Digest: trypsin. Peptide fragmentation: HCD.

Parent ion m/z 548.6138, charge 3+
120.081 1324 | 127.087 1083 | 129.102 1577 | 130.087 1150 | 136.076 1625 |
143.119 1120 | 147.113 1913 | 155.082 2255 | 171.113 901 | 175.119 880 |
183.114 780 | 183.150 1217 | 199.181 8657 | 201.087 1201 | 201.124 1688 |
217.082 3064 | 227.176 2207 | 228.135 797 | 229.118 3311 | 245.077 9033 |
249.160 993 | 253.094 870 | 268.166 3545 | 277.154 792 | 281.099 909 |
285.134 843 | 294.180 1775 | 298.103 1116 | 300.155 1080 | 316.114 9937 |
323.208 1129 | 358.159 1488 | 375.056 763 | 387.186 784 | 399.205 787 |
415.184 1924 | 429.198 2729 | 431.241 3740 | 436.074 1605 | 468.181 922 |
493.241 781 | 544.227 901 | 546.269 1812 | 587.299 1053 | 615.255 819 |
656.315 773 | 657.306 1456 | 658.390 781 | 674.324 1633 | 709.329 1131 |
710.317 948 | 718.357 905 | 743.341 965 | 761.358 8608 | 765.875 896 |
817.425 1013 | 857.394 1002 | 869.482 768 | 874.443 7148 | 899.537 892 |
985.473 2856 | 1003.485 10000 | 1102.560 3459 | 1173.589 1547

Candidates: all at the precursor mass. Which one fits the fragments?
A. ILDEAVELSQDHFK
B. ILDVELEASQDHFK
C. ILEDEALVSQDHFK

Choice A (ILDEAVELSQDHFK).

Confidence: 99%
Peak annotations: 1003.485 -> y8; 316.114 -> int. DEA; 245.077 -> int. DE; 199.181 -> a2; 761.358 -> y6; 874.443 -> y7; 431.241 -> y3; 1102.560 -> y9; 229.118 -> int. LD; 217.082 -> int. DE-CO; 985.473 -> y8-H2O; 429.198 -> int. LDEA; 227.176 -> b2; 415.184 -> int. DEAV; 147.113 -> y1; 546.269 -> y4; 294.180 -> y2; 201.124 -> int. LS; 674.324 -> y5; 129.102 -> y1-H2O; 1173.589 -> y10; 358.159 -> int. LDE; 657.306 -> y5-NH3; 120.081 -> immonium F; 201.087 -> int. EA; 130.087 -> y1-NH3; 709.329 -> y12^2; 143.119 -> int. AV-CO; 298.103 -> int. DEA-H2O; 300.155 -> int. EAV; 587.299 -> y10^2; 743.341 -> y6-H2O; 468.181 -> int. SQDH; 171.113 -> int. AV; 765.875 -> y13^2; 253.094 -> int. DH; 285.134 -> int. HF; 277.154 -> y2-NH3; 493.241 -> y8-H2O^2; 183.114 -> int. LS-H2O; 656.315 -> y5-H2O